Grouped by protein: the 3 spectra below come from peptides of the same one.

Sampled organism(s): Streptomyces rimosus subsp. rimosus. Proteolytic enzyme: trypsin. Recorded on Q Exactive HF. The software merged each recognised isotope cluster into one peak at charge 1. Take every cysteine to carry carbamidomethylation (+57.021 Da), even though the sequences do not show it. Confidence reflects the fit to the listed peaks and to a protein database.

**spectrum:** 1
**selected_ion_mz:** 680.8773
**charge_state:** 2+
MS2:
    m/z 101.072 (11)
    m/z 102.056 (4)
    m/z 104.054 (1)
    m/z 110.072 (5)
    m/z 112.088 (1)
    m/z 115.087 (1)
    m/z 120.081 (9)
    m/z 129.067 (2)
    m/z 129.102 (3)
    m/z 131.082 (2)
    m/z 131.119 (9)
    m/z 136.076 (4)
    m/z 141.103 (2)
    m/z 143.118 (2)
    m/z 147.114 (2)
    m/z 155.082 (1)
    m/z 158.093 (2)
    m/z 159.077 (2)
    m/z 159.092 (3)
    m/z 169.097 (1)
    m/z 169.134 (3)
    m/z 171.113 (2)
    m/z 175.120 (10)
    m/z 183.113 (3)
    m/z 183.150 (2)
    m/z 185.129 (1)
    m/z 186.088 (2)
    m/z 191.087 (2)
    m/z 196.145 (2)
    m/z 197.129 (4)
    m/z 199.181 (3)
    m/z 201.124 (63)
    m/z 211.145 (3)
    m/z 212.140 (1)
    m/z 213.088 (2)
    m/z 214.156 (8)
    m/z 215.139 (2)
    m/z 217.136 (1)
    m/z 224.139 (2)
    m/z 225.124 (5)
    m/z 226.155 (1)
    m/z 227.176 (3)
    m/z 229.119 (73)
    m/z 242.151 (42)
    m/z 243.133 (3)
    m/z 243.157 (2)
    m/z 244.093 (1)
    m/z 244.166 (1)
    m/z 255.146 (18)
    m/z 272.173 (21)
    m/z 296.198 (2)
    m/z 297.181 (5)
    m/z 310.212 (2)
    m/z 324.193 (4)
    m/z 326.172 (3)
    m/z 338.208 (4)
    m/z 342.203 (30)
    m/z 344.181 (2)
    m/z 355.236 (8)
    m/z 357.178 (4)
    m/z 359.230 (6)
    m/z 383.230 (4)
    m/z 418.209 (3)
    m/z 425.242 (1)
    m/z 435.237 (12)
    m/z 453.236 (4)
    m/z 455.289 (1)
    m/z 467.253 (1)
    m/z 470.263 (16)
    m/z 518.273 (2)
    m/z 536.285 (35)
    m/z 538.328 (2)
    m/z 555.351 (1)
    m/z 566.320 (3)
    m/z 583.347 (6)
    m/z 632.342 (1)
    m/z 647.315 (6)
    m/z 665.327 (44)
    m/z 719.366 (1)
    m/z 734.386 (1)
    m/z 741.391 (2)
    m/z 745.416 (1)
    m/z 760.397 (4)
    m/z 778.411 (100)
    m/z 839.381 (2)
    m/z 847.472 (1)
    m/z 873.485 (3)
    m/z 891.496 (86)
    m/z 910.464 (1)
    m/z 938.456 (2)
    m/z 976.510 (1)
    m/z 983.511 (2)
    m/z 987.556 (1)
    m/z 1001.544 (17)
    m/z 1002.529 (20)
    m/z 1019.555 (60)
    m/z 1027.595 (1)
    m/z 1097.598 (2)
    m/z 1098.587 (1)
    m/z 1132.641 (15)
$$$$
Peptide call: DLLQILETYPR
Est. probability: 99%
Could also be: none close
Fragment matches:
175.12,y1
272.17,y2
435.24,y3
536.29,y4
665.33,y5
778.41,y6
891.50,y7
1019.56,y8
1132.64,y9
229.12,b2
342.20,b3
470.26,b4
583.35,b5
158.09,y1-NH3
255.15,y2-NH3
418.21,y3-NH3
518.27,y4-H2O
647.32,y5-H2O
760.40,y6-H2O
873.49,y7-H2O
1001.54,y8-H2O
1002.53,y8-NH3
324.19,b3-H2O
453.24,b4-NH3
566.32,b5-NH3
201.12,a2
555.35,a5
199.18,int LL-CO
214.16,int LQ-CO
215.14,int LE-CO
225.12,int LE-H2O
227.18,int LL
242.15,int LQ
243.13,int LE
326.17,int LET-H2O
344.18,int LET
355.24,int LLQ
101.07,imm(Q)
102.06,imm(E)
112.09,imm(R-NH3)
136.08,imm(Y)

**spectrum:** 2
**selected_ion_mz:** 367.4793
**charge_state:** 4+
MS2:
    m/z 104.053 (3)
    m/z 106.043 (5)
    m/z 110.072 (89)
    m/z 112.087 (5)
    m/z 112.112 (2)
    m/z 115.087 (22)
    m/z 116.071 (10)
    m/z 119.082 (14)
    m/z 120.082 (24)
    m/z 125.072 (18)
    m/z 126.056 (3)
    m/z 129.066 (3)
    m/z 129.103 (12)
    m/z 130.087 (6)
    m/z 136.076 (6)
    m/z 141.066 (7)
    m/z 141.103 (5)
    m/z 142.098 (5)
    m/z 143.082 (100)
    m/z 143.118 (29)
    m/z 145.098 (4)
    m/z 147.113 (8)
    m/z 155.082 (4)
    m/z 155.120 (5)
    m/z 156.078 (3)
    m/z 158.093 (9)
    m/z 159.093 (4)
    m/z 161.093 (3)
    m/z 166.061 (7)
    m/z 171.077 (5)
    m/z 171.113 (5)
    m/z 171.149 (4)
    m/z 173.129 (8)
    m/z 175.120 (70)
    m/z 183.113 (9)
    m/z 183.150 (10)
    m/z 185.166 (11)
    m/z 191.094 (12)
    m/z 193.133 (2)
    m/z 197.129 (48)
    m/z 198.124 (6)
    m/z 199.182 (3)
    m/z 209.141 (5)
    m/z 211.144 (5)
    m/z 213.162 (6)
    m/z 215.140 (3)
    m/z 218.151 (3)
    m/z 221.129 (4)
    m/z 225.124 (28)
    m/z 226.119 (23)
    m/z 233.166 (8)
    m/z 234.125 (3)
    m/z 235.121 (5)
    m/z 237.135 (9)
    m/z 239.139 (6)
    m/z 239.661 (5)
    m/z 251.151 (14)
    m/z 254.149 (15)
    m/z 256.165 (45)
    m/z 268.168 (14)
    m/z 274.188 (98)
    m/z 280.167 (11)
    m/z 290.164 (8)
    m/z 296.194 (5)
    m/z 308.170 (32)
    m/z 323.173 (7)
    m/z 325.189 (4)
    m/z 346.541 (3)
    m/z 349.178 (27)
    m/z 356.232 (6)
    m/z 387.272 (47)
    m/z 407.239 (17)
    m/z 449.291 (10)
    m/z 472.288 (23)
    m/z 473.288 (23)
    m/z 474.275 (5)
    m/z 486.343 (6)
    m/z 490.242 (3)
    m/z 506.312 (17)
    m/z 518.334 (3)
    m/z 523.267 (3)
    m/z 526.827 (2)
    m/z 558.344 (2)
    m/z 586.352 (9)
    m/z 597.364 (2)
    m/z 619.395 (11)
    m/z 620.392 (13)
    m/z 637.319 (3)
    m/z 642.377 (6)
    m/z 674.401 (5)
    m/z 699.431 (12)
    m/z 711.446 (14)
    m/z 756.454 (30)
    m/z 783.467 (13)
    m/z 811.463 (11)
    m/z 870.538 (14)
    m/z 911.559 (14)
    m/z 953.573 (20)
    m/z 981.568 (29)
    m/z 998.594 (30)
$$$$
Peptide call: GIHVVIHPQVIVR
Est. probability: 99%
Could also be: none close
Fragment matches:
175.12,y1
274.19,y2
387.27,y3
486.34,y4
356.23,y6^2
171.11,b2
308.17,b3
407.24,b4
506.31,b5
619.40,b6
756.45,b7
981.57,b9
597.36,b11^2
158.09,y1-NH3
290.16,b3-H2O
143.12,a2
953.57,a9
325.19,int PQV
449.29,int IHVV
110.07,imm(H)
112.09,imm(R-NH3)

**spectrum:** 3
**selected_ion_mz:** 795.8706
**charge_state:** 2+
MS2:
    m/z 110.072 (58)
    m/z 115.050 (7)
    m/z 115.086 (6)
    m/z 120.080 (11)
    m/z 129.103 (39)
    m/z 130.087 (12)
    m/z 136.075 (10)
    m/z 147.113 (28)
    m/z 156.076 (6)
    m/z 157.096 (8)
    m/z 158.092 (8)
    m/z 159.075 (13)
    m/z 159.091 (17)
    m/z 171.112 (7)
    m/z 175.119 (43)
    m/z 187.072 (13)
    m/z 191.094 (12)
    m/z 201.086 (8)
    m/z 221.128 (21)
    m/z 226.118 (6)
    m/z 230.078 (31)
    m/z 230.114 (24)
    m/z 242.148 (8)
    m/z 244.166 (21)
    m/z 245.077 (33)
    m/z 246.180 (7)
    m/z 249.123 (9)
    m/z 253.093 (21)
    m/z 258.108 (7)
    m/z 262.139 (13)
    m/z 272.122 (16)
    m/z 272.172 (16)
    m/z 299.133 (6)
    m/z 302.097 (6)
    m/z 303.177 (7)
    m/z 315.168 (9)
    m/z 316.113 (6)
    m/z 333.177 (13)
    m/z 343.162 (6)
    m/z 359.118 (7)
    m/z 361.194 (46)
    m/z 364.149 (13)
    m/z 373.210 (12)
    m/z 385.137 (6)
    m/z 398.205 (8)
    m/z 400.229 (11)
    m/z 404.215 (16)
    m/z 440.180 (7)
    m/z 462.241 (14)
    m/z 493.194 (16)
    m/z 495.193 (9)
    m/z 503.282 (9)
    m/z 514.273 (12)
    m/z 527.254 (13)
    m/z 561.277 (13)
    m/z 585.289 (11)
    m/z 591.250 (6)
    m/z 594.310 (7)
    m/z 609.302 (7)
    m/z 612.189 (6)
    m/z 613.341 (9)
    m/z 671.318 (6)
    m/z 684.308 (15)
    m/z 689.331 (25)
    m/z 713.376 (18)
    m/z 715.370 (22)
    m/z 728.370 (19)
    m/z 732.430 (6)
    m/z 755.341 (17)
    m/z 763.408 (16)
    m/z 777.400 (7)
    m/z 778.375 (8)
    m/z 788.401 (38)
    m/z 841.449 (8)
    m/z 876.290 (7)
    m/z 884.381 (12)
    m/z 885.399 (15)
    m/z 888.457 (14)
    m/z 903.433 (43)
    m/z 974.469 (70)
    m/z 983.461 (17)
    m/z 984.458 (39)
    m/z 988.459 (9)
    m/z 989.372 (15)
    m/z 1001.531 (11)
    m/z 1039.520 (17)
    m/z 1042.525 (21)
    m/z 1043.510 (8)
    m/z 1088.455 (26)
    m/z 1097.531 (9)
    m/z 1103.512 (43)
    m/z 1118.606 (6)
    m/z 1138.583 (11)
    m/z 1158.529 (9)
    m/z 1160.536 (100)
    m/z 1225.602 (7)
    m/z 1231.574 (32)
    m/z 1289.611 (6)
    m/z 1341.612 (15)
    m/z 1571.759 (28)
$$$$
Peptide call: HDEDDTYLVVAADK
Est. probability: 99%
Could also be: none close
Fragment matches:
147.11,y1
262.14,y2
333.18,y3
404.22,y4
503.28,y5
253.09,b2
612.19,b5
876.29,b7
989.37,b8
495.19,b8^2
1088.46,b9
129.10,y1-H2O
130.09,y1-NH3
315.17,y3-H2O
110.07,imm(H)
136.08,imm(Y)

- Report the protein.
  NAD-specific glutamate dehydrogenase (gdhB2, A0ABY3Z564).